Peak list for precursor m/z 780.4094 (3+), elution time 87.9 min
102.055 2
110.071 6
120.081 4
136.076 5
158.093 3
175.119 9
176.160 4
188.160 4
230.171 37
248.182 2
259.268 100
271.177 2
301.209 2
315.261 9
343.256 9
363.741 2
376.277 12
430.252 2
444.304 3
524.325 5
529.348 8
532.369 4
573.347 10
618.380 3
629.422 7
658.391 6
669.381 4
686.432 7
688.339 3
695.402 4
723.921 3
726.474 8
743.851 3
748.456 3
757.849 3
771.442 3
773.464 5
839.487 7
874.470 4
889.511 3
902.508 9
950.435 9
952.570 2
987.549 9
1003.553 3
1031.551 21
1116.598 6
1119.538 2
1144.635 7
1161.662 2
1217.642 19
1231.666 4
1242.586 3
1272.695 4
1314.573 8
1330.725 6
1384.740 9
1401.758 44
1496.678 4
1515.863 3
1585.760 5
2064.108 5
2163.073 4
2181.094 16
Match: [+229.1629]-AEEEFDLNDLSVPPGVK[+229.1629] + a sodium ion in place of a proton (+21.982 Da) (site open) (prob. 0.40)
Precursor neutral mass: 2338.206 Da
Explained peaks: [(102.055, "E immonium"), (120.081, "F immonium"), (230.171, "whole tag"), (301.209, "b1"), (363.741, "y5++"), (376.277, "y1"), (430.252, "b2"), (532.369, "y3"), (629.422, "y4"), (688.339, "b4"), (695.402, "y11++"), (726.474, "y5"), (950.435, "b6"), (1314.573, "b9"), (1496.678, "b11-H2O")]

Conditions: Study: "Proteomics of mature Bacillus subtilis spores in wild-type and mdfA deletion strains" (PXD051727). The sample originates from Bacillus subtilis PY79. The sample: strain: PY79; material: mature spores; extract: high pH reversed-phase peptide fraction; fraction: 3. The proteins underwent trypsin digestion. Data acquired on Orbitrap Fusion.